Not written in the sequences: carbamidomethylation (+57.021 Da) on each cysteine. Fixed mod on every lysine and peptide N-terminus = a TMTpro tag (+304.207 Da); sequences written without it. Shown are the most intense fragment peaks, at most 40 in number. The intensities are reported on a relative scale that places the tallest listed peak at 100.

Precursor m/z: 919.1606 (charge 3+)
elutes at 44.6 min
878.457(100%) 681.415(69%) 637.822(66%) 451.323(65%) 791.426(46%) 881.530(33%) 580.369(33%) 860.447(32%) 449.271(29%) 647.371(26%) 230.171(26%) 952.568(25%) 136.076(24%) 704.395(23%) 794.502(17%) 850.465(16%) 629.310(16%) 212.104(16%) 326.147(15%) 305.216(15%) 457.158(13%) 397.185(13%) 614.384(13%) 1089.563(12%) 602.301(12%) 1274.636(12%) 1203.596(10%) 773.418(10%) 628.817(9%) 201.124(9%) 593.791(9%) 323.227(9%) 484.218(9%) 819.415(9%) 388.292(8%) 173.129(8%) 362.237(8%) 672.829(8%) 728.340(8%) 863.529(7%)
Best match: GSPTGSSPNNASELSLASLTEK
Conf.: almost certain
Could also be: none close
From protein: Cytospin-B (Specc1, Q5SXY1)
Annotation: y1 451.323; y2 580.369; y3 681.415; y4 794.502; y5 881.530; y6 952.568; b1 362.237; b2 449.271; b4 647.371; b5 704.395; b6 791.426; b7 878.457; b9 1089.563; b10 1203.596; b11 1274.636; y5-H2O 863.529; b6-H2O 773.418; b7-H2O 860.447; a7 850.465; internal LS-CO 173.129; internal LS 201.124; internal PN 212.104; internal PNN 326.147; internal PNNA 397.185; internal PNNAS 484.218; tag ion 305.216

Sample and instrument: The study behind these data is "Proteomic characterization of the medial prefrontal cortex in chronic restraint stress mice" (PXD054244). Origin (species): Mus musculus. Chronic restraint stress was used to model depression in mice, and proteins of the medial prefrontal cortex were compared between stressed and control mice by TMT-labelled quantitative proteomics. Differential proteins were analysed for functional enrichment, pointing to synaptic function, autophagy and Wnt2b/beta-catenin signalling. Conditions of this sample: material: medial prefrontal cortex. Cleaved with trypsin. Note that the instrument was Orbitrap Fusion Lumos.